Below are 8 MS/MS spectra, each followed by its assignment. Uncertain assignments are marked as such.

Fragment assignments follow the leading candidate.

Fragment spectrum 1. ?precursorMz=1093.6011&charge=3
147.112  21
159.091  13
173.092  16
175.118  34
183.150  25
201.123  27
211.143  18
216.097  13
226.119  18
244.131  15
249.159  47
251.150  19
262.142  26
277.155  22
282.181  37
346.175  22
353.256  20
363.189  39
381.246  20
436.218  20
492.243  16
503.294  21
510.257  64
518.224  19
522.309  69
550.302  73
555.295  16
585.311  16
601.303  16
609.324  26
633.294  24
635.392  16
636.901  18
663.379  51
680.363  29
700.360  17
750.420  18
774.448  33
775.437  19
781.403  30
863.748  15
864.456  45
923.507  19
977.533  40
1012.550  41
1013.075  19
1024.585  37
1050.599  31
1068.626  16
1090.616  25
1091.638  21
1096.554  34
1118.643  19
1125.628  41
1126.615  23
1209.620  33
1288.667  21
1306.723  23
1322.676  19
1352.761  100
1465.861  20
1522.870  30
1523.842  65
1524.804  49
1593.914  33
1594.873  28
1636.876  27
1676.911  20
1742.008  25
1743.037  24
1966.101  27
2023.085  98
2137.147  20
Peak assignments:
175.118,y1
503.294,y4
774.448,y7
1024.585,y9
1125.628,y10
1352.761,y13
1465.861,y14
1522.870,y15
1593.914,y16
1966.101,y20
2023.085,y21
277.155,b2
1306.723,y27-H2O(2+)
346.175,b3-H2O
2137.147,b23-NH3
249.159,a2
226.119,internal PGA
282.181,internal PLA
Top candidate: YLSLDGNPLAVIGPGAFAGLGGLTHLSLASLQR, fairly confident
Modifications: none | Precursor mass error: -0.3 ppm | Source protein: Tsukushi (TSKU, Q8WUA8) | Order taken from the database: Y1-L2, S3-I12, P14-F17, G21-L23, H25-L26, S27-A29, S30-Q32

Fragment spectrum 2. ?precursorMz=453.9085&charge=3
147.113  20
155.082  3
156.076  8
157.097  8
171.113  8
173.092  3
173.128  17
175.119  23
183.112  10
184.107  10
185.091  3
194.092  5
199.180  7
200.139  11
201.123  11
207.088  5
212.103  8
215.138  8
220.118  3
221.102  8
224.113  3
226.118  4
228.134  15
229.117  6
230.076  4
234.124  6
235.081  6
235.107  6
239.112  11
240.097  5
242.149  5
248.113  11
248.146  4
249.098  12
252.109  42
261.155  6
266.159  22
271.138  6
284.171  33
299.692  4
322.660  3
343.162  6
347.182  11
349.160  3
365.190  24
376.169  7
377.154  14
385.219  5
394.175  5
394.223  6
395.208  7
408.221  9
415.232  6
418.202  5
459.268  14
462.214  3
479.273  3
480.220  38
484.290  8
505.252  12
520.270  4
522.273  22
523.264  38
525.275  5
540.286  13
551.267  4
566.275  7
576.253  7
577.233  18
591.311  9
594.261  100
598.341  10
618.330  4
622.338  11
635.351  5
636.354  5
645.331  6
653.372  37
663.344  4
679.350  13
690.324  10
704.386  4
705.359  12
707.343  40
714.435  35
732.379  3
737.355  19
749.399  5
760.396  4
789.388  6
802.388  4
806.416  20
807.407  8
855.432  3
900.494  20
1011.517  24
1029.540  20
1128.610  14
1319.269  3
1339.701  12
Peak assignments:
147.113,y1
284.171,y2
540.286,y4
653.372,y5
408.221,y10(3+)
252.109,b2
365.190,b3
480.220,b4
594.261,b5
707.343,b6
266.159,y2-H2O
395.208,y3-NH3
522.273,y4-H2O
523.264,y4-NH3
636.354,y5-NH3
235.081,b2-NH3
347.182,b3-H2O
462.214,b4-H2O
576.253,b5-H2O
577.233,b5-NH3
690.324,b6-NH3
224.113,a2
679.350,a6
343.162,internal NLD
Top candidate: HNLDNLLQQHK, confident
Modifications: none | Precursor mass error: -1.3 ppm | Source protein: Nuclear receptor corepressor 1 (NCOR1, O75376) | Order taken from the database: none

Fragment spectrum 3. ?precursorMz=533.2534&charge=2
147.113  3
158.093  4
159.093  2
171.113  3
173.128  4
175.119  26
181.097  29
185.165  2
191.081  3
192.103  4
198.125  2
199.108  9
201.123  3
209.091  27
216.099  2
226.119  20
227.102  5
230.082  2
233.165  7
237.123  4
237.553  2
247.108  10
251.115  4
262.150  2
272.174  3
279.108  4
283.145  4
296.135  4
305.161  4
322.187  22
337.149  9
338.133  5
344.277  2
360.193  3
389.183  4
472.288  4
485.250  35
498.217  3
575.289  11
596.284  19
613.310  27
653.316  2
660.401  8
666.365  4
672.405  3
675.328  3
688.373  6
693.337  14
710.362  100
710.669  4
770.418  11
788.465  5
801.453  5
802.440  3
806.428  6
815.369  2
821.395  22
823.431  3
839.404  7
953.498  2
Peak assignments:
175.119,y1
322.187,y2
485.250,y3
613.310,y4
710.362,y5
839.404,y6
227.102,b2
158.093,y1-NH3
305.161,y2-NH3
596.284,y4-NH3
693.337,y5-NH3
821.395,y6-H2O
209.091,b2-H2O
338.133,b3-H2O
199.108,a2
198.125,internal PQ-CO
226.119,internal PQ
389.183,internal PQY
Top candidate: EPEPQYFR, confident
Modifications: none | Precursor mass error: -0.4 ppm | Source protein: Histone-lysine N-methyltransferase 2D (KMT2D, O14686) | Order taken from the database: E1-P2

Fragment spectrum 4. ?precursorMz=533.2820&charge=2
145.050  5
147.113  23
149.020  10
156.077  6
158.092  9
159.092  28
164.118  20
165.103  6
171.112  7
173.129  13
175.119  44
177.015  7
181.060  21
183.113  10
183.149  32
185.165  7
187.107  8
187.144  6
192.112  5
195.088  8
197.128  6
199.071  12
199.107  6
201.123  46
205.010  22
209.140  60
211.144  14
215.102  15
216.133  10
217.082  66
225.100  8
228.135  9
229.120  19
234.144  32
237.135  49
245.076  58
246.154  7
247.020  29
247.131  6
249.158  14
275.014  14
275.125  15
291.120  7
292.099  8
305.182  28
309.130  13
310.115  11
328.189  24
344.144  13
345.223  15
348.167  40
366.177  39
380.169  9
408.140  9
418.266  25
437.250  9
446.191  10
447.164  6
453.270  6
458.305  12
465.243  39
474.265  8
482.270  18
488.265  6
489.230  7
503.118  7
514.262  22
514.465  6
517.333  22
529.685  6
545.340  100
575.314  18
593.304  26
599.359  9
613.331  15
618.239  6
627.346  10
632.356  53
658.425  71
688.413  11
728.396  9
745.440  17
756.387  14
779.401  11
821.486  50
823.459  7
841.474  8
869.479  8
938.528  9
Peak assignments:
175.119,y1
246.154,y2
345.223,y3
458.305,y4
545.340,y5
658.425,y6
821.486,y7
245.076,b2
408.140,b3
158.092,y1-NH3
217.082,a2
Top candidate: DEYLSLVAR, confident
Modifications: none | Precursor mass error: -0.7 ppm | Source protein: Mediator of RNA polymerase II transcription subunit 15 (MED15, Q96RN5) | Order taken from the database: D1-E2

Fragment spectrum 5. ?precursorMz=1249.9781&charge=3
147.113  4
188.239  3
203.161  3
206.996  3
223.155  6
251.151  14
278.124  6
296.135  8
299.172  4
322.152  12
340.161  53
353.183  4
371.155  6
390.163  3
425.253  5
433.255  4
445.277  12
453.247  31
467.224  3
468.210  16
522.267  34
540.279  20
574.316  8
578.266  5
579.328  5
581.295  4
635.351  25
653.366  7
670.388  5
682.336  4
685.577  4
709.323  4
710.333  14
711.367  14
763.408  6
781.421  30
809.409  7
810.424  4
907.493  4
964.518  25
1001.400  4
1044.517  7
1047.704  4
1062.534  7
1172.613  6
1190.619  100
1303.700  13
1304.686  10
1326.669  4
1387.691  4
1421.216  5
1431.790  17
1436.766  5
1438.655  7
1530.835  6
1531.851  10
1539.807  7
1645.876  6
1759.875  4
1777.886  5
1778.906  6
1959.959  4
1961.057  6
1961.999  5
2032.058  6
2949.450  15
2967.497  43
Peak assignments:
147.113,y1
445.277,y5
574.316,y6
711.367,y7
907.493,y9
964.518,y10
1190.619,y12
1303.700,y13
1431.790,y14
1530.835,y15
1645.876,y16
2967.497,y29
340.161,b3
453.247,b4
540.279,b5
653.366,b6
781.421,b7
1421.216,b27(2+)
1172.613,y12-H2O
2949.450,y29-H2O
322.152,b3-H2O
522.267,b5-H2O
635.351,b6-H2O
763.408,b7-H2O
425.253,a4
223.155,internal HL-CO
251.151,internal HL
299.172,internal VQA
353.183,internal PPSA
371.155,internal PSAD
468.210,internal PPSAD
581.295,internal PPSADL
1531.851,y15+i
Top candidate: TTHLSIQPPSADLEVQAGQEDVKLPEGPVHEGAGLK, fairly confident
Modifications: none | Precursor mass error: +0.3 ppm | Source protein: Protein AHNAK2 (AHNAK2, Q8IVF2) | Order taken from the database: T1-H3, P8-E20, P25-E26, P28-V29, G32-L35

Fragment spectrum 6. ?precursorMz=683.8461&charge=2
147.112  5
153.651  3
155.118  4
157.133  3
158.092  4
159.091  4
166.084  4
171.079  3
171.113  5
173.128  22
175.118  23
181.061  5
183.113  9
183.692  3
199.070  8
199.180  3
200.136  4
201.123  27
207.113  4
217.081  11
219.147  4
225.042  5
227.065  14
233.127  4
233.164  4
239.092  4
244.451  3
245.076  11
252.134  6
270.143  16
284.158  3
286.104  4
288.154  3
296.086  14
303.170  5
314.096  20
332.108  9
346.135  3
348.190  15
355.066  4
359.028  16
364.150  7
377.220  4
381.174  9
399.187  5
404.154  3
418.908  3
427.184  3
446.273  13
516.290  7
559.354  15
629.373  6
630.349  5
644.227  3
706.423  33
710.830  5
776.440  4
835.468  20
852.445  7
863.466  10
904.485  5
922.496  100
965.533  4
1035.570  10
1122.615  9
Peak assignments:
175.118,y1
446.273,y4
559.354,y5
706.423,y6
835.468,y7
922.496,y8
1122.615,y10
245.076,b2
332.108,b3
158.092,y1-NH3
904.485,y8-H2O
227.065,b2-H2O
314.096,b3-H2O
427.184,b4-H2O
217.081,a2
173.128,internal SI-CO
183.113,internal SI-H2O
201.123,internal SI
270.143,internal SIS-H2O
288.154,internal SIS
348.190,internal FLS
364.150,internal SEF
Top candidate: EDSISEFLSLAR, confident
Modifications: none | Precursor mass error: +0.0 ppm | Source protein: G patch domain-containing protein 1 (GPATCH1, Q9BRR8) | Order taken from the database: E1-D2, S9-A11

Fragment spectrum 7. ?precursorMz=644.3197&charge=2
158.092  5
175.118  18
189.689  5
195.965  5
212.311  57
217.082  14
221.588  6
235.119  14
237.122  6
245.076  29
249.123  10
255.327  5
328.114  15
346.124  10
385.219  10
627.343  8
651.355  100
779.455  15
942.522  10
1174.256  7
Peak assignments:
175.118,y1
651.355,y5
779.455,y6
942.522,y7
245.076,b2
346.124,b3
158.092,y1-NH3
328.114,b3-H2O
217.082,a2
235.119,internal PH
Top candidate: DETYKPHLER, confident
Modifications: none | Precursor mass error: -0.5 ppm | Source protein: E3 ubiquitin-protein ligase ZFP91 (ZFP91, Q96JP5) | Order taken from the database: D1-E2, P6-E9

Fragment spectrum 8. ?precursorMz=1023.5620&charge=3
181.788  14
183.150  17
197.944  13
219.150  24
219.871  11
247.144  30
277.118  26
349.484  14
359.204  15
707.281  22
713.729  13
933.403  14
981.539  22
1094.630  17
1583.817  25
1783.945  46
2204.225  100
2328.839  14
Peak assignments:
981.539,y8
1094.630,y9
1583.817,y14
1783.945,y16
2204.225,y20
247.144,b2
219.150,a2
277.118,internal FE
Top candidate: FVFEITQPPLLSISSDSLLSHVEQLLR, tentative

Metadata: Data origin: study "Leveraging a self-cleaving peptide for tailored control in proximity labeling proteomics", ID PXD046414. The sample was sourced from Homo sapiens. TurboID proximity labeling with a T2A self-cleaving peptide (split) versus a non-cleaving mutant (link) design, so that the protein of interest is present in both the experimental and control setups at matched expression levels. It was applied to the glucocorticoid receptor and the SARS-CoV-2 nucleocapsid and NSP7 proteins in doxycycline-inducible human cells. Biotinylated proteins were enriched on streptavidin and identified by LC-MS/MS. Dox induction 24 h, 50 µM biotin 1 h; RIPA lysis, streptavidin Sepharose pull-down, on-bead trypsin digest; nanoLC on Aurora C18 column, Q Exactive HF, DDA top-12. Protease: trypsin. Instrument: Q Exactive HF. Processing: isotope clusters collapsed and converted to charge 1; other peaks left as measured.